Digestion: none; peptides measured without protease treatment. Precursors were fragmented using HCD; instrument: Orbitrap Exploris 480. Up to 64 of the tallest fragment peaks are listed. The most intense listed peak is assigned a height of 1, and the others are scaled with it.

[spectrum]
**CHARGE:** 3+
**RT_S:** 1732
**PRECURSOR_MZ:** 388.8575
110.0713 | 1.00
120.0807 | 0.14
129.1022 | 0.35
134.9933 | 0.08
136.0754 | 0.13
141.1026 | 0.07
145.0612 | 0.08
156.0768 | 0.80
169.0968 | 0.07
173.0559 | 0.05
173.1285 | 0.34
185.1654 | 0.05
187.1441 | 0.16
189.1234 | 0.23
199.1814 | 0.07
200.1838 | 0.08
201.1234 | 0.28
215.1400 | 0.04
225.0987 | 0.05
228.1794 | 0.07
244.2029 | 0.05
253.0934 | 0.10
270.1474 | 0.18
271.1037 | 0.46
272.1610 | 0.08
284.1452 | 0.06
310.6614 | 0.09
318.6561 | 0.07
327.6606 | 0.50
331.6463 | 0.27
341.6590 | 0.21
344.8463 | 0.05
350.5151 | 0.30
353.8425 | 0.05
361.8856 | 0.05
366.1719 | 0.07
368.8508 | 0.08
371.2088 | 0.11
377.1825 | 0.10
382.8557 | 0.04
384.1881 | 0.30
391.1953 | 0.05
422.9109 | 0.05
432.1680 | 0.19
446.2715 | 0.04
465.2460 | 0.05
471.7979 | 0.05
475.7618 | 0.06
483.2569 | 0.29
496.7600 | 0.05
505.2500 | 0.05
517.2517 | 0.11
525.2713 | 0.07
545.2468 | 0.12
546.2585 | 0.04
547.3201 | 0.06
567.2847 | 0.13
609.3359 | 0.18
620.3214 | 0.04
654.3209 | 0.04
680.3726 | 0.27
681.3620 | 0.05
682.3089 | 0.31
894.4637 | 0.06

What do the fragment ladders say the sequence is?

The uncharged mass of the precursor at m/z 388.8575 (3+) is 1163.551 Da.

y series from the C-terminal end, starting value H2O + H+ (19.018):
y1 156.0768: +137.0590 = H
y2 271.1037: +115.0269 = D
y3 384.1881: +113.0844 = L/I
y4 483.2569: +99.0688 = V
y5 620.3214: +137.0645 = H
From the final y ion to the whole peptide (MH+): 544.24 = a gap that this step does not resolve

b-ion ladder, read starting at the N-terminus, from a single proton (1.007):
b2 173.0559: +172.0486 = a gap that may be D + G (this step gives no order)
b4 432.1680: +259.1121 = a gap that may be C + R, or M + Q (this step gives no order)
b5 545.2468: +113.0788 = L/I
b6 682.3089: +137.0621 = H
b8 894.4637: +212.1548 = a gap that may be L/I + V (this step gives no order)
End of the b ladder to MH+ - H2O: 252.08 = a gap that may be D + H (this step gives no order)

Combined: [gap 172.0486][gap 259.1121]LHVLDH. These steps give only the mass of each gap. L = Leu or Ile.

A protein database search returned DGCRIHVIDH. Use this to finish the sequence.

172.0486: DG, 172.048 by calculation
259.1121: CR, 259.110 by calculation
The whole peptide comes to 1163.551 Da, against 1163.551 measured.

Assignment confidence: secure, 99%
Annotated peaks: 156.08 -> y_1, 271.10 -> y_2, 384.19 -> y_3, 483.26 -> y_4, 620.32 -> y_5, 310.66 -> y_5^2, 496.76 -> y_8^2, 525.27 -> y_9^2, 350.52 -> y_9^3, 173.06 -> b_2, 432.17 -> b_4, 545.25 -> b_5, 682.31 -> b_6, 341.66 -> b_6^2, 391.20 -> b_7^2, 894.46 -> b_8, 505.25 -> b_9^2, 253.09 -> y_2-H2O, 465.25 -> y_4-H2O, 145.06 -> a_2, 382.86 -> prec-H2O^3, 110.07 -> imm(H)